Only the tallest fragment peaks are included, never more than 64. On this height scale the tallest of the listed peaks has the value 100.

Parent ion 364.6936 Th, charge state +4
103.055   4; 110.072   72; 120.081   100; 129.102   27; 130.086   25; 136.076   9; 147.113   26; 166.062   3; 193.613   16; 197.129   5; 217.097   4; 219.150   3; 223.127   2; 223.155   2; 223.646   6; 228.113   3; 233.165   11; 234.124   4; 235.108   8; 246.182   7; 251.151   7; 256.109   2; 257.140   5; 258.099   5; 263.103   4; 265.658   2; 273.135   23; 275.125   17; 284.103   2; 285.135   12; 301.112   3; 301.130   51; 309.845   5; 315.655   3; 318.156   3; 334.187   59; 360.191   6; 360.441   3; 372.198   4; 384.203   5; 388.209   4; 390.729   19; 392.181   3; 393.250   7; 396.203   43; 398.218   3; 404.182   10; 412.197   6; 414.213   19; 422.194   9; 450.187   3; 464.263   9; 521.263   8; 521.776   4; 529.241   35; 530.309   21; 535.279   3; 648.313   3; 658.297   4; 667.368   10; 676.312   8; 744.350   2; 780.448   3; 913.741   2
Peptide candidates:
  HYLDFIHHFVK: 0.99
Molecular formula: C72H98N18O15; Share of listed intensity explained: 88%; Bond coverage: 9 of 10; Order not shown by the fragments: H1-Y2
Peak annotations:
ion	m/z
Imm-H	110.072
Imm-F	120.081
y1-H2O+	129.102
y1-NH3+	130.086
Imm-Y	136.076
y1+	147.113
y3++	197.129
y5+++	223.127
int(IH-CO)	223.155
int(DF-CO)	235.108
y2+	246.182
int(IH)	251.151
int(HF-CO)	257.140
int(DF)	263.103
y4++	265.658
a2+	273.135
int(HH)	275.125
int(HF)	285.135
b2+	301.130
y7+++	309.845
y5++	334.187
precursor-H2O++++	360.191
precursor-NH3++++	360.441
int(HFV)	384.203
int(IHH)	388.209
y6++	390.729
int(YLD)	392.181
y3+	393.250
b3-H2O+	396.203
int(FIH)	398.218
b3+	414.213
int(HHF)	422.194
y7++	464.263
int(HHFV)	521.263
y8++	521.776
b4+	529.241
y4+	530.309
int(FIHH)	535.279
a5+	648.313
b5-H2O+	658.297
y5+	667.368
b5+	676.312
y6+	780.448

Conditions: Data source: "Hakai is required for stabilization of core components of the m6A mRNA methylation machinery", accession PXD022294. The sample material stems from Drosophila melanogaster. Sample conditions: strain: S2R+; material: cells; genotype: control knockdown (lacZ dsRNA). For digestion, trypsin was used. Which instrument and fragmentation? Q Exactive Plus and HCD.